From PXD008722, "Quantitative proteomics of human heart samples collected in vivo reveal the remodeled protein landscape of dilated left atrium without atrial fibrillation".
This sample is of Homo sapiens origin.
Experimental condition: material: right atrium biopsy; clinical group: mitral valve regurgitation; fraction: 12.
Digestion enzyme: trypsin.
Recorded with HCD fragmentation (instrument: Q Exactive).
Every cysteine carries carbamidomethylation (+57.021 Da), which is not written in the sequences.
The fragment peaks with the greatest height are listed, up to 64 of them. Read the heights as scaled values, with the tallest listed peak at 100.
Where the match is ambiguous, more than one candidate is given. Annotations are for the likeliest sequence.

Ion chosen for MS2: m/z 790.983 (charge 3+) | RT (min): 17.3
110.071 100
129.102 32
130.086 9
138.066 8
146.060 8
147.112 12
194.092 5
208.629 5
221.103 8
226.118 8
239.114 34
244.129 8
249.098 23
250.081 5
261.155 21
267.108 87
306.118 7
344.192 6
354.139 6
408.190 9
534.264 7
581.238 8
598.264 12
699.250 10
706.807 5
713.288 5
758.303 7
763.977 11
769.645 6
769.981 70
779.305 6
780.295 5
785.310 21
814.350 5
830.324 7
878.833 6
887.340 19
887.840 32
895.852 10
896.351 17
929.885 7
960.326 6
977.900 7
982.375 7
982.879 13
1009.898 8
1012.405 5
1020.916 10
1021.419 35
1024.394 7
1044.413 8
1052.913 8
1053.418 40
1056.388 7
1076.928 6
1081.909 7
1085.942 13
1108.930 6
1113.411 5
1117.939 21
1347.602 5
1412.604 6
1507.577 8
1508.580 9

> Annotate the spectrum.
110.071,imm. H
129.102,y1-H2O+
130.086,y1-NH3+
147.112,y1+
239.114,a2+
244.129,y2-NH3+
249.098,b2-H2O+
261.155,y2+
267.108,b2+
344.192,y3-CH4SO+
354.139,b3+
408.190,y3+
534.264,y4-CH4SO+
581.238,y4-NH3+
598.264,y4+
699.250,b6+
713.288,y5+
769.645,parent-CH4SO+++
780.295,b13++
785.310,parent-NH3+++
878.833,b15-NH3++
887.340,b15++
887.840,b15++ iso1
960.326,b8+
982.375,b16++
982.879,b16++ iso1
1020.916,y17-CH4SO++
1052.913,y17++
1108.930,y18-NH3++
1347.602,y11-CH4SO+

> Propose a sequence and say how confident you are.
HESCGQCTPCREGVDW(kyn)M(ox)NK
Posterior probability: 90%
Also possible: none

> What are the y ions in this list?
y1, y2, y3, y4, y5 and y17.